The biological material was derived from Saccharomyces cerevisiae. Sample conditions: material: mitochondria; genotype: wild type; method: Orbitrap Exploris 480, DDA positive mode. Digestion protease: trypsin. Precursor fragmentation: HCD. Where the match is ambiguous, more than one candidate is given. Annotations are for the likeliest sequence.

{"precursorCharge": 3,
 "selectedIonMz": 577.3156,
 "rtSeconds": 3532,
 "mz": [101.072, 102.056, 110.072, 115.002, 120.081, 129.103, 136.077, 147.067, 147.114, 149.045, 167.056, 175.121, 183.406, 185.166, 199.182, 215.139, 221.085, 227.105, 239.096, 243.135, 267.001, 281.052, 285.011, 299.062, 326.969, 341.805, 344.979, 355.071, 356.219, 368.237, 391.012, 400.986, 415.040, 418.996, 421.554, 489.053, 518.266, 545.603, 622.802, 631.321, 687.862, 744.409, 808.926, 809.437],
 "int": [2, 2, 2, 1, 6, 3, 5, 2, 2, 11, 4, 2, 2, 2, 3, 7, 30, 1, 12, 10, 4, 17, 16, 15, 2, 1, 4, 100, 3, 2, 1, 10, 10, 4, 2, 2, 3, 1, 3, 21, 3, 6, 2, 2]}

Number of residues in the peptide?
A total of 15 residues.

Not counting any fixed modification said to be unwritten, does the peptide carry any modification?
No, none to report.

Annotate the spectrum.
175.121 -> y1 +R, 518.266 -> y9++, 631.321 -> y11++ +PE, 687.862 -> y12++ +I, 744.409 -> y13++ +L, 808.926 -> y14++ +E, 243.135 -> b2 +LE, 356.219 -> b3 +L, 809.437 -> b7, 622.802 -> y11-NH3++, 215.139 -> a2, 102.056 -> imm(E), 120.081 -> imm(F)

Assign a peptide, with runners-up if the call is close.
LELIPENFIGEGSRR - 0.99

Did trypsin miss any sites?
Yes: after R14 (1 in all).

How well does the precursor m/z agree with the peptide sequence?
The computed m/z is 577.3126; the error is therefore +5.2 ppm.

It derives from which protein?
Large ribosomal subunit protein mL50 (MRPL13, Q02204), residues 84 to 98.

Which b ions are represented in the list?
b2, b3 and b7.